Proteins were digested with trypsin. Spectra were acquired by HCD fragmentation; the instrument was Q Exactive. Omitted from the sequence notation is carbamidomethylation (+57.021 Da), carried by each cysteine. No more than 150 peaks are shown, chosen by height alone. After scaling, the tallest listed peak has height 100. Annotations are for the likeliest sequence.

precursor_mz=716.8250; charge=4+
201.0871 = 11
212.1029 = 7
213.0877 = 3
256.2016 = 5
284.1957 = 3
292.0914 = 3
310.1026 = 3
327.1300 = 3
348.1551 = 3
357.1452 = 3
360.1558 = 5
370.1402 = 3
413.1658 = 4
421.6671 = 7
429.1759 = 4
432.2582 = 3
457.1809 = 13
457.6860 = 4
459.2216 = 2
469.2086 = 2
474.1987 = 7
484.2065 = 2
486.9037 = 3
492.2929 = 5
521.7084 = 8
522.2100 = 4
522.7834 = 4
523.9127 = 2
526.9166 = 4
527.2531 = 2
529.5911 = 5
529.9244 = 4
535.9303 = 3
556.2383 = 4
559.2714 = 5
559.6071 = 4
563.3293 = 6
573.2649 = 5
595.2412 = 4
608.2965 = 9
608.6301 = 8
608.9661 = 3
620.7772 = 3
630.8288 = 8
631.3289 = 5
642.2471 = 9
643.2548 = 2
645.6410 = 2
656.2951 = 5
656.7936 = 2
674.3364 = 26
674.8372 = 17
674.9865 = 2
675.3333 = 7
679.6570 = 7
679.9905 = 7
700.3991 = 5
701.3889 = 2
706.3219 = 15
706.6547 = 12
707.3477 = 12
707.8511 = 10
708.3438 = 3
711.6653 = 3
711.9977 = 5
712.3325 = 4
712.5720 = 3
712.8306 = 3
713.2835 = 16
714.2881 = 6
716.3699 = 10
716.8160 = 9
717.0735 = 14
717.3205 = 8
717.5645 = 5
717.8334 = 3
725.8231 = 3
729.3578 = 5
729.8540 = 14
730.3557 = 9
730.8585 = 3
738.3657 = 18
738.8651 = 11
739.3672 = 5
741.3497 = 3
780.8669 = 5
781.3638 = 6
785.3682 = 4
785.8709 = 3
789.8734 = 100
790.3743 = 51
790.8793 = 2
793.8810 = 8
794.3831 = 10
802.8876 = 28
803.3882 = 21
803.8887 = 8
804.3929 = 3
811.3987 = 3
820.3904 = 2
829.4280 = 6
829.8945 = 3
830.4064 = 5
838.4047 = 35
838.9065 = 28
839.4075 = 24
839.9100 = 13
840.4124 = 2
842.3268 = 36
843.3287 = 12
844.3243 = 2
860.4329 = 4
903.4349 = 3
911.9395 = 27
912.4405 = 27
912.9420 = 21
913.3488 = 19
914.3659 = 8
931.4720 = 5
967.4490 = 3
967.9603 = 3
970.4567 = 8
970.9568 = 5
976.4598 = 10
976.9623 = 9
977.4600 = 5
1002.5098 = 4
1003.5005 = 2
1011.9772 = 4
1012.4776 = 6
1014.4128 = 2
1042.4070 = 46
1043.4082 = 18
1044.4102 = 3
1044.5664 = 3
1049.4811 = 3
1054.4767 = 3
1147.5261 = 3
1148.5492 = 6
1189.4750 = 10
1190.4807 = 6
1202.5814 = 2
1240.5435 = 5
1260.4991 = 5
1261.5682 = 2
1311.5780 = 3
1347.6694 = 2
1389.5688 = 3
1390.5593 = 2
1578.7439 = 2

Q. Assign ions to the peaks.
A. 201.09 -> int. AE; 348.16 -> int. AEF; 357.15 -> b7++; 421.67 -> b8++; 457.18 -> b9++; 457.69 -> b9++ M+1; 492.29 -> y4; 521.71 -> b10++; 522.21 -> b10++ M+1; 522.78 -> y9++; 559.27 -> y15+++; 559.61 -> y15+++ M+1; 563.33 -> y5; 595.24 -> b11++; 608.30 -> y16+++; 608.63 -> y16+++ M+1; 608.97 -> y16+++ M+2; 642.25 -> b6; 643.25 -> b6 M+1; 674.34 -> y12++; 674.84 -> y12++ M+1; 674.99 -> y18+++; 675.33 -> y12++ M+2; 712.57 -> p-NH3++++; 713.28 -> b7; 714.29 -> b7 M+1; 729.36 -> y13-H2O++; 729.85 -> y13-NH3++; 730.36 -> y13-NH3++ M+1; 730.86 -> y13-NH3++ M+2; 738.37 -> y13++; 738.87 -> y13++ M+1; 739.37 -> y13++ M+2; 793.88 -> y14-H2O++; 794.38 -> y14-H2O++ M+1; 802.89 -> y14++; 803.39 -> y14++ M+1; 803.89 -> y14++ M+2; 804.39 -> y14++ M+3; 829.43 -> y7; 829.89 -> y15-NH3++; 838.40 -> y15++; 838.91 -> y15++ M+1; 839.41 -> y15++ M+2; 839.91 -> y15++ M+3; 842.33 -> b8; 843.33 -> b8 M+1; 903.43 -> y16-NH3++; 911.94 -> y16++; 912.44 -> y16++ M+1; 912.94 -> y16++ M+2; 967.45 -> y17-H2O++; 976.46 -> y17++; 976.96 -> y17++ M+1; 977.46 -> y17++ M+2; 1011.98 -> y18++; 1012.48 -> y18++ M+1; 1014.41 -> a10; 1042.41 -> b10; 1043.41 -> b10 M+1; 1044.41 -> b10 M+2; 1044.57 -> y9; 1189.48 -> b11; 1190.48 -> b11 M+1; 1347.67 -> y12

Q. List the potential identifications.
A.
- (pyro)-QDRDSGAEAEFAEQSSESKEHAGLFR (very high, 99%)
Apparently also in the isolation window: NPDFVPGIAGENETYDREK, 3+, precursor 717.67. Ions: 212.10 -> b2; 327.13 -> b3; 432.26 -> y3; 474.20 -> b4; 573.26 -> b5; 811.40 -> y6; 1054.48 -> y8; 1240.54 -> y10; 1311.58 -> y11; 1578.74 -> y14